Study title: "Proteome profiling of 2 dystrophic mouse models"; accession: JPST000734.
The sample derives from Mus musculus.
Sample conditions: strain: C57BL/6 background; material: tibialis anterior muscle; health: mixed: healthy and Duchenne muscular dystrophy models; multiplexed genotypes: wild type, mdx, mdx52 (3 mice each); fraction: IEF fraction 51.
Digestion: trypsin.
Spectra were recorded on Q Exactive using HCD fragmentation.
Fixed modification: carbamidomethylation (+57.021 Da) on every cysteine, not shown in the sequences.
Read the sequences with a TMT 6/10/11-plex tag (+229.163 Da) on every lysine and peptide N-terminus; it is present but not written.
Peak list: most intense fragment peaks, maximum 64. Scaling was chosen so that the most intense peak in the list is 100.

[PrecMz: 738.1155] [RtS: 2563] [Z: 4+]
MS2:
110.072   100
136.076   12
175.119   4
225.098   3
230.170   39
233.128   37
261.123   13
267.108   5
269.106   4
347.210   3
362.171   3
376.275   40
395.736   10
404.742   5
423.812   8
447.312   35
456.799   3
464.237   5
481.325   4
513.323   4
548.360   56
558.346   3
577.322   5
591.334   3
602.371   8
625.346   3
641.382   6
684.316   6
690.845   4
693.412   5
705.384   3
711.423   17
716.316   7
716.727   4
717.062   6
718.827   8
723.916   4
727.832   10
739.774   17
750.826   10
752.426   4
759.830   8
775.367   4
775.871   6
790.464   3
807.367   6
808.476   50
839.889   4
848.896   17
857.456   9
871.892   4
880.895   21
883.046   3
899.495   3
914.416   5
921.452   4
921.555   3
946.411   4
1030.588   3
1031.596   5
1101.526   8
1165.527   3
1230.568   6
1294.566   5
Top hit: M(ox)SLQTDEDEHSIEMHLPYTAK 99%
Modified residues: oxidation on M1 | Chemical formula: C121[13C]8H203N29[15N]2O43S2 | Calculated monoisotopic mass: 2948.4302 Da | Bonds covered: 16 of 20 | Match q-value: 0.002 | Precursor neutral mass: 2948.433 Da
Matched peaks: 110.072 immonium H | 136.076 immonium Y | 225.098 int. HS | 230.170 whole tag | 233.128 int. PY-CO | 261.123 int. PY | 267.108 int. EH | 269.106 int. MH | 347.210 y(4)-H2O 2+ | 362.171 int. PYT | 376.275 y(1) | 395.736 y(5)-H2O 2+ | 404.742 y(5) 2+ | 447.312 y(2) | 464.237 b(2) | 513.323 b(3)-CH4SO | 548.360 y(3) | 577.322 b(3) | 641.382 b(4)-CH4SO | 693.412 y(4)-H2O | 705.384 b(4) | 711.423 y(4) | 716.316 b(10) 2+ | 750.826 b(11)-H2O 2+ | 759.830 b(11) 2+ | 790.464 y(5)-H2O | 807.367 b(12)-H2O 2+ | 808.476 y(5) | 857.456 b(6)-CH4SO | 871.892 b(13)-H2O 2+ | 880.895 b(13) 2+ | 921.452 b(6) | 921.555 y(6) | 946.411 b(14) 2+ | 1101.526 b(8)-CH4SO | 1165.527 b(8) | 1230.568 b(9)-CH4SO | 1294.566 b(9)